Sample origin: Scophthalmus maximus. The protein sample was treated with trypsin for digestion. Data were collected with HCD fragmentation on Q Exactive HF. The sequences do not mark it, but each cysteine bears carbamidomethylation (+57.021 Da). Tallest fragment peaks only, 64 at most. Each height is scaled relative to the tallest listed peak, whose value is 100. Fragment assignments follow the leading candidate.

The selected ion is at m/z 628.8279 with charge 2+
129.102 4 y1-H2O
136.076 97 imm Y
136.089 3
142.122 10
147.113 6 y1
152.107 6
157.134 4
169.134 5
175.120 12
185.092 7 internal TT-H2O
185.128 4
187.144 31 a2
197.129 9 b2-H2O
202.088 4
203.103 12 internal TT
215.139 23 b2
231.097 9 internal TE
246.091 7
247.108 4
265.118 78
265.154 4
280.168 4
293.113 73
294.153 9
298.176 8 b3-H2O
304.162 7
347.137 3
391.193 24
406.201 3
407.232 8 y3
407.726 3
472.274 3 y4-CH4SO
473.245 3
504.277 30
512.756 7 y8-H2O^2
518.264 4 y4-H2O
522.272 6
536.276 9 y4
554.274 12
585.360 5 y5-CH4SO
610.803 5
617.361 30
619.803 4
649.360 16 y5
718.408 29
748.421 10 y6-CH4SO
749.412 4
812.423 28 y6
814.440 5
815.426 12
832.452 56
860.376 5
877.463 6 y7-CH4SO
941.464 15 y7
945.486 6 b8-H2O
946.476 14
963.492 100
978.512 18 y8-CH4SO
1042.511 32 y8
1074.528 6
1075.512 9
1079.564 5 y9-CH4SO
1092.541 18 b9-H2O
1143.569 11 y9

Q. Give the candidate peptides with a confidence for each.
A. LTTEYLELM[+15.9949]K (99%)
Probable co-eluting peptide: YEMNTLLSER, 2+, precursor 628.30. Ions: 175.12: y1, 293.11: b2, 304.16: y2, 391.19: y3, 504.28: y4, 617.36: y5, 718.41: y6, 832.45: y7, 963.49: y8